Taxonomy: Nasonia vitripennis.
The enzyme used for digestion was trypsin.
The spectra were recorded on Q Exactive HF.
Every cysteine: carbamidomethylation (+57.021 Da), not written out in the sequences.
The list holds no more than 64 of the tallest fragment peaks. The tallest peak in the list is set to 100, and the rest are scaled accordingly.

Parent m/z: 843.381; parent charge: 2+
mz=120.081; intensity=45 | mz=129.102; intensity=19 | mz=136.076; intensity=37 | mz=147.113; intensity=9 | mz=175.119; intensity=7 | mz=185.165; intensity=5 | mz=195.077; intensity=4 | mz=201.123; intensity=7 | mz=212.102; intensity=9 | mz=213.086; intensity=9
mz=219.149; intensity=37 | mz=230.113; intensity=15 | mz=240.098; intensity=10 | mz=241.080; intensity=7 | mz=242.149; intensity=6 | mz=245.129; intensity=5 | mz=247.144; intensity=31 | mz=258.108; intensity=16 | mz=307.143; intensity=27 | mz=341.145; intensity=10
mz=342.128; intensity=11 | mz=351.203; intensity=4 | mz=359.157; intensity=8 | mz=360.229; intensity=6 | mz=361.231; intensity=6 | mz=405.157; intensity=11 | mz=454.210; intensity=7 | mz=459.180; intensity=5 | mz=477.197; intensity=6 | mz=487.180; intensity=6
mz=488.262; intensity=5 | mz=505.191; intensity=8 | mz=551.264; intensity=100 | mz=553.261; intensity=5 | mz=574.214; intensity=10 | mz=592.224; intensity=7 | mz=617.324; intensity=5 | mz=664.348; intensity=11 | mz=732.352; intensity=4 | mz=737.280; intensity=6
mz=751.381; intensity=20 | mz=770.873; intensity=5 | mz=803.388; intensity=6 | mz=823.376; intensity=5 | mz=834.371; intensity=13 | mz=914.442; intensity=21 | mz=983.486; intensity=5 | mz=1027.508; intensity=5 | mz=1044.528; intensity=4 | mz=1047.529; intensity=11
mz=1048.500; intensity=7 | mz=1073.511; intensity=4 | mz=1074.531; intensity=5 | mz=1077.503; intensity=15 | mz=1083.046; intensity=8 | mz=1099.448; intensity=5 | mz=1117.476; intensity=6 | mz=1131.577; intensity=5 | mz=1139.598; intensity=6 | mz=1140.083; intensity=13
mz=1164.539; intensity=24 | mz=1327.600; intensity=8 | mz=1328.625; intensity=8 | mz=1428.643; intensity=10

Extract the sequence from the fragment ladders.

Precursor m/z = 843.381, charge = 2+, neutral mass = 1684.747 Da.

Take water plus a proton (19.018) as the start and read the y series from the C-terminus:
y1 147.113: +128.095 = K
y2 307.143: +160.030 = C(+57.02)
y3 454.210: +147.067 = F
y4 551.264: +97.054 = P
y5 664.348: +113.084 = L/I
y6 751.381: +87.033 = S
y7 914.442: +163.061 = Y
y8 1077.503: +163.061 = Y
y9 1164.539: +87.036 = S
y10 1327.600: +163.061 = Y
y11 1428.643: +101.043 = T
MH+ - last y ion: 257.11 = perhaps A + W, or E + Q (order unknown)

Reading from the N-terminal end, the b series starts at a proton (1.007):
b2 258.108: +257.101 = perhaps A + W, or C(+57.02) + P, or E + Q (order unknown)
b3 359.157: +101.049 = T

Reading, N- to C-terminus: (257.101 Da)TYSYYSLPFCK (unresolved stretches are given as masses). Leu and Ile weigh the same, so both are written L.

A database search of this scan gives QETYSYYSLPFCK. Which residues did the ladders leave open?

257.101: QE, 257.101 by calculation
Its calculated mass is 1684.744 Da, and the precursor gives 1684.747.

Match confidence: confident
Matched peaks:
147.11,y1
307.14,y2
454.21,y3
551.26,y4
664.35,y5
751.38,y6
914.44,y7
1077.50,y8
1164.54,y9
1327.60,y10
1428.64,y11
258.11,b2
359.16,b3
129.10,y1-H2O
240.10,b2-H2O
241.08,b2-NH3
341.15,b3-H2O
342.13,b3-NH3
505.19,b4-NH3
592.22,b5-NH3
1117.48,b9-H2O
230.11,a2
834.37,precursor-H2O++
201.12,internal SL
245.13,internal PF
405.16,internal PFC
120.08,imm. F
136.08,imm. Y